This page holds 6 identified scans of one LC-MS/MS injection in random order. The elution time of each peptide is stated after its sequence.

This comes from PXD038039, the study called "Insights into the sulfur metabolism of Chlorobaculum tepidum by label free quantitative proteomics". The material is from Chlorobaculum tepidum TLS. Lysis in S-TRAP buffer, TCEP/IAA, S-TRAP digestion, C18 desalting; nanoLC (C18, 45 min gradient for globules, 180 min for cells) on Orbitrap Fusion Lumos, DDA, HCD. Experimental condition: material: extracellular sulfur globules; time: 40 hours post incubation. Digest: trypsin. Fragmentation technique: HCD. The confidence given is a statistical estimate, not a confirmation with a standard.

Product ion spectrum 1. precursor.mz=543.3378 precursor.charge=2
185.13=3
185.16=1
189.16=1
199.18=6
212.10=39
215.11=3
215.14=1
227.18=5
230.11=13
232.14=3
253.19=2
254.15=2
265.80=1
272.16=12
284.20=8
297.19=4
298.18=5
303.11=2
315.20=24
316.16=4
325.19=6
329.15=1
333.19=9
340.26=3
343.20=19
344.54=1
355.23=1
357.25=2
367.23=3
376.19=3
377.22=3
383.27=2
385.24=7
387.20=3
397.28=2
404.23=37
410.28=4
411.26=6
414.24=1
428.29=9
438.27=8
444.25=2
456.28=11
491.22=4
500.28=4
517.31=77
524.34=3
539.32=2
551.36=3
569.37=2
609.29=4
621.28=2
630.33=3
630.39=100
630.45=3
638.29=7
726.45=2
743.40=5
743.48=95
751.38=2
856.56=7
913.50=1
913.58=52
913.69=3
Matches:
1. ATGLLILATGR [99%]
Fragment matches:
185.13 internal LA
199.18 internal LL-CO
212.10 b3-H2O
215.11 y2-NH3
227.18 internal LL
230.11 b3
232.14 y2
254.15 internal TGL-H2O
272.16 internal TGL
284.20 internal GLL
315.20 a4
316.16 y3-NH3
325.19 b4-H2O
333.19 y3
340.26 internal LLI
343.20 b4
385.24 internal TGLL
387.20 y4-NH3
397.28 internal GLLI
404.23 y4
428.29 a5
438.27 b5-H2O
456.28 b5
500.28 y5-NH3
517.31 y5
551.36 b6-H2O
569.37 b6
630.39 y6
726.45 y7-NH3
743.48 y7
856.56 y8
913.58 y9
RT: 44.6 min

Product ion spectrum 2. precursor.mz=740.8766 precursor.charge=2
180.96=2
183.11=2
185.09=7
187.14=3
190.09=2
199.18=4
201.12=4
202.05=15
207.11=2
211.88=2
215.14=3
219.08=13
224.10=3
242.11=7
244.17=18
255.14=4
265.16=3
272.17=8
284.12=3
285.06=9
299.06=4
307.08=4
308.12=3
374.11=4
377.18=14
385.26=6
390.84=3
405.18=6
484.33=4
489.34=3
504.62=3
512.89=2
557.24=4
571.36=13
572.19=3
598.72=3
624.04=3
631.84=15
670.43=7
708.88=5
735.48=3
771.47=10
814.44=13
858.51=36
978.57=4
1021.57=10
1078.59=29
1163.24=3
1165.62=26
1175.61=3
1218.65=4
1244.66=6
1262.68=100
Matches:
1. AM(ox)PSGYSTVSVLPR [99%]
Fragment matches:
183.11 internal TV-H2O
185.09 internal PS
201.12 internal TV
219.08 b2
224.10 internal PSG-H2O
242.11 internal PSG
255.14 y2-NH3
272.17 y2
308.12 internal SGY
385.26 y3
405.18 internal PSGY
484.33 y4
571.36 y5
631.84 y12++
670.43 y6
708.88 p-CH4SO++
771.47 y7
858.51 y8
1021.57 y9
1078.59 y10
1165.62 y11
1244.66 y12-H2O
1262.68 y12
RT: 37.2 min

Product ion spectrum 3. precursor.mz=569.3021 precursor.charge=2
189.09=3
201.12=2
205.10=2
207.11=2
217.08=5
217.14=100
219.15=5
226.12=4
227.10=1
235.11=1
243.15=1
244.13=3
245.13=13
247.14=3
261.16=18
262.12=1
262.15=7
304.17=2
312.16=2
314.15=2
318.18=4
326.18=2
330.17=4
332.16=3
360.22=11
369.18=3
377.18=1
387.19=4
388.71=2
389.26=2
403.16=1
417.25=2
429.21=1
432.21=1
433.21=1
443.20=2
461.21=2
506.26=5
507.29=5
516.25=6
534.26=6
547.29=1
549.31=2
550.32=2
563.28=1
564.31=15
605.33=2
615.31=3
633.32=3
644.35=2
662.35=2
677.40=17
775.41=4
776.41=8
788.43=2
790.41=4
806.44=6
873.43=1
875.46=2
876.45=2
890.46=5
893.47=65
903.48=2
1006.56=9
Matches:
1. MISELGFVNK [99%]
Fragment matches:
189.09 internal SE-CO
201.12 internal IS
205.10 internal GF
217.08 internal SE
217.14 a2
219.15 internal FV-CO
243.15 y2-H2O
244.13 y2-NH3
245.13 b2
247.14 internal FV
261.16 y2
304.17 a3
312.16 internal ISE-H2O
314.15 b3-H2O
318.18 internal LGF
330.17 internal ISE
332.16 b3
360.22 y3
387.19 internal SELG
417.25 internal LGFV
433.21 a4
443.20 b4-H2O
461.21 b4
507.29 y4
547.29 y5-NH3
564.31 y5
677.40 y6
788.43 y7-H2O
806.44 y7
875.46 y8-H2O
876.45 y8-NH3
893.47 y8
1006.56 y9
RT: 39.7 min

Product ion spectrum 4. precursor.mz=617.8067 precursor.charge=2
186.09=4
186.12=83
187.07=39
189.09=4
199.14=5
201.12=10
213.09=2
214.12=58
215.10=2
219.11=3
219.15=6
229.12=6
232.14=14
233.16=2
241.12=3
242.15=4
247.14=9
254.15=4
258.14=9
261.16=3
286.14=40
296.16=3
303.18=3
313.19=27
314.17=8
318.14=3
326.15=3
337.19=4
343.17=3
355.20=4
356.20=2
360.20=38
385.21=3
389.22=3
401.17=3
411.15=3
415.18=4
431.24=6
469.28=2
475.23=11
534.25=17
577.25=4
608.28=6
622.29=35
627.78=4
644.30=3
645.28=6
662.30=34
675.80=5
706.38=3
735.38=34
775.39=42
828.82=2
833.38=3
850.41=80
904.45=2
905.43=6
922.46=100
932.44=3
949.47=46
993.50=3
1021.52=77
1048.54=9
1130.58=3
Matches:
1. GEVVDLFDGQR [99%]
Fragment matches:
187.07 b2
258.14 a3
286.14 b3
303.18 y2
314.17 internal VVD
343.17 y3-NH3
360.20 y3
385.21 b4
475.23 y4
622.29 y5
735.38 y6
833.38 y7-NH3
850.41 y7
932.44 b9
949.47 y8
1048.54 y9
RT: 41.1 min

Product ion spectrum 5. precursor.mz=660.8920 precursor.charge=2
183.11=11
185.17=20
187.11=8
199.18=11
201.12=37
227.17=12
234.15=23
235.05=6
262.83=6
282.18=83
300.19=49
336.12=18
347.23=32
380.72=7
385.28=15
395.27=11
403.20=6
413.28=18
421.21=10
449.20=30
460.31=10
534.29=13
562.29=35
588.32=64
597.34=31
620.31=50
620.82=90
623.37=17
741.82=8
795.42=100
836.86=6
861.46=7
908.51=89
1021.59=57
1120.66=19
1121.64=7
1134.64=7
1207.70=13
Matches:
1. ISVLIGDYLLSK [99%]
Fragment matches:
183.11 b2-H2O
187.11 internal SV
199.18 internal LI-CO
201.12 b2
227.17 internal LI
234.15 y2
282.18 b3-H2O
300.19 b3
336.12 internal GDY
347.23 y3
385.28 a4
395.27 b4-H2O
413.28 b4
449.20 internal IGDY
460.31 y4
623.37 y5
795.42 y7
908.51 y8
1021.59 y9
1120.66 y10
1207.70 y11
RT: 49.0 min

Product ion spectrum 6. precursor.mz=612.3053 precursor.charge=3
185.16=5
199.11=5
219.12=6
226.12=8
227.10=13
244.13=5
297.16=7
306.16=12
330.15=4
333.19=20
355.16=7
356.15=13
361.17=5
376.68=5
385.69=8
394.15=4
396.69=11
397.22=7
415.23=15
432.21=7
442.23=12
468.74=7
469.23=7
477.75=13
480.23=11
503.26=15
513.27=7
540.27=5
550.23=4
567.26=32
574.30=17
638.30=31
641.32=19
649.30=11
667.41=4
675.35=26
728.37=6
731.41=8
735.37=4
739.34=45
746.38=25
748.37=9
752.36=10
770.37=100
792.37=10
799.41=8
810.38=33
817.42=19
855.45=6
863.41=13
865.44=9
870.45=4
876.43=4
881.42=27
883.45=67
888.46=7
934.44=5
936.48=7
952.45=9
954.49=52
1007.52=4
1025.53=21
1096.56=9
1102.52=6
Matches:
1. KGQTPEELAAATASM(ox)WK [99%]
Fragment matches:
199.11 internal TP
226.12 internal AAT-H2O
227.10 internal PE
244.13 internal AAT
297.16 b3-NH3
333.19 y2
356.15 internal PEE
361.17 y6-H2O++
376.68 b7-H2O++
385.69 b7++
396.69 y7-H2O++
397.22 b4-H2O
415.23 b4
432.21 y8-H2O++
442.23 b8++
468.74 b9-H2O++
469.23 b9-NH3++
477.75 b9++
480.23 y3
503.26 y4-CH4SO
513.27 b10++
540.27 b11-NH3++
550.23 y4-NH3
567.26 y4
574.30 y5-CH4SO
638.30 y5
641.32 b6
675.35 y6-CH4SO
739.34 y6
746.38 y7-CH4SO
752.36 b7-H2O
770.37 b7
792.37 y7-H2O
810.38 y7
817.42 y8-CH4SO
855.45 a8
863.41 y8-H2O
865.44 b8-H2O
881.42 y8
883.45 b8
888.46 y9-CH4SO
934.44 y9-H2O
936.48 b9-H2O
952.45 y9
954.49 b9
1007.52 b10-H2O
1025.53 b10
1096.56 b11
RT: 38.9 min